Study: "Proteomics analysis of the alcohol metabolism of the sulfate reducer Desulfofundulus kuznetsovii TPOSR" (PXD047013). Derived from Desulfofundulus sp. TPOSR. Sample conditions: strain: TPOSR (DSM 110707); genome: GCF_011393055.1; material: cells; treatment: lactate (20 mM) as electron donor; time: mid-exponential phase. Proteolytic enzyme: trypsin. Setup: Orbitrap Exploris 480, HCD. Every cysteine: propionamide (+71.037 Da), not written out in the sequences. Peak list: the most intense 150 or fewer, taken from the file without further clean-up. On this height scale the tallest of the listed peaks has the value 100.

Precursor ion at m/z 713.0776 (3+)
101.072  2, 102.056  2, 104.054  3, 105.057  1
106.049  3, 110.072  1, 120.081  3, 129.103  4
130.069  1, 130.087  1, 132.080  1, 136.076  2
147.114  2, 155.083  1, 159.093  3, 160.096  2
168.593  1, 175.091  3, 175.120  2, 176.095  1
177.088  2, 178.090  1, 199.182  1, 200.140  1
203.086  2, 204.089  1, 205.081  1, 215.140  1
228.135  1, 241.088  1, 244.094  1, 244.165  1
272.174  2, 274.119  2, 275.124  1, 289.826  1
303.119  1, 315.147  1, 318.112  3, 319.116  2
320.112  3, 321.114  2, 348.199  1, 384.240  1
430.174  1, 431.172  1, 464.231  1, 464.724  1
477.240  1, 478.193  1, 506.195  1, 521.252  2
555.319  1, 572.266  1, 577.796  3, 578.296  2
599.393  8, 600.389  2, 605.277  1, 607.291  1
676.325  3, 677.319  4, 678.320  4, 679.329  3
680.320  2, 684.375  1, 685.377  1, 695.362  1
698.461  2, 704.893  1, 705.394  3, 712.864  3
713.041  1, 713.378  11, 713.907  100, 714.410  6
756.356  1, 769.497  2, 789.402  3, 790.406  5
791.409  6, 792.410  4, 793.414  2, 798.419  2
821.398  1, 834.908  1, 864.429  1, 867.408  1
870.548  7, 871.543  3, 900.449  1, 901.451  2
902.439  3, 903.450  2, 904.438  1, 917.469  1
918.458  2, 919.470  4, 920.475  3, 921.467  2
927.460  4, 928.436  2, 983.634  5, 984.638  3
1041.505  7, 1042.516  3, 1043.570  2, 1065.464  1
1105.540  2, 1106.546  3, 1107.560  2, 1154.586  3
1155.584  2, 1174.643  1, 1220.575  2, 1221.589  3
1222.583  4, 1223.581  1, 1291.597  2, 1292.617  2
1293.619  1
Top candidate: RAVVEENENILTAVPGIGKK (confidence 0.99)
Theoretical neutral mass: 2136.1903 Da
Mass error: +9.7 ppm
Intensity explained: 19%
Bonds covered: 10 of 19
Protein: Holliday junction branch migration complex subunit RuvA (ruvA, A0A1M6H725)
Location: 100-119
Observed mass: 2136.211 Da
Labelled peaks: y1 147.114; y6 599.393; y7 698.461; y8 769.497; y9 870.548; y10 983.634; b6 684.375; b7 798.419; b8 927.460; b8++ 464.231; b9 1041.505; b9++ 521.252; b10 1154.586; b10++ 577.796; y1-H2O 129.103; y1-NH3 130.087; GIG internal 228.135; imm(E) 102.056; b10++ 13C 578.296; y10 13C 984.638; b9 13C 1042.516; b10 13C 1155.584